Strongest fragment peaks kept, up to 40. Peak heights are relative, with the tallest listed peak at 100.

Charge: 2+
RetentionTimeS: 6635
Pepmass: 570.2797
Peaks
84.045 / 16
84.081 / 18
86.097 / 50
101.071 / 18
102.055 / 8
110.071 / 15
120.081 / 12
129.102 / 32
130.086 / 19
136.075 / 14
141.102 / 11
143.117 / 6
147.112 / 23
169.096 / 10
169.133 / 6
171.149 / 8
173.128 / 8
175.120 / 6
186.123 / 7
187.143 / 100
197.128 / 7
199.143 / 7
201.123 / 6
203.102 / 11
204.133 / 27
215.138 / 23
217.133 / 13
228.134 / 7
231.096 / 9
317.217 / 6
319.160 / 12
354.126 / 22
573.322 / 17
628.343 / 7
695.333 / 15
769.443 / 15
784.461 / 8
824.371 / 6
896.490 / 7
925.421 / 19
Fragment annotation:
147.11  y_1 +K
204.13  y_2 +G
319.16  y_3 +D
695.33  y_6 +YNV
824.37  y_7 +E
925.42  y_8 +T
215.14  b_2 +TL
129.10  y_1-H2O
130.09  y_1-NH3
186.12  y_2-H2O
197.13  b_2-H2O
187.14  a_2
203.10  internal-TE-CO
231.10  internal-TE
84.05  Imm-E-H2O
84.08  Imm-K-NH3
86.10  Imm-L/I
102.06  Imm-E
136.08  Imm-Y
ID: TLTEYNVDGK
Confidence: highly likely
Modified residues: none; Calculated mass: 1138.5506 Da; Explained intensity: 66%; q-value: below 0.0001; Observed mass: 1138.545 Da

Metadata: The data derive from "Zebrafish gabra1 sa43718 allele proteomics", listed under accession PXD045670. Origin (species): Danio rerio. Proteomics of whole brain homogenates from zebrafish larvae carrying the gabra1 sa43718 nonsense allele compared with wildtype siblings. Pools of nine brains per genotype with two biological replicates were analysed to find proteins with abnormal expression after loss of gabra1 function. Enzyme used for proteolysis: trypsin. The mass spectrometer used for acquisition was Q Exactive.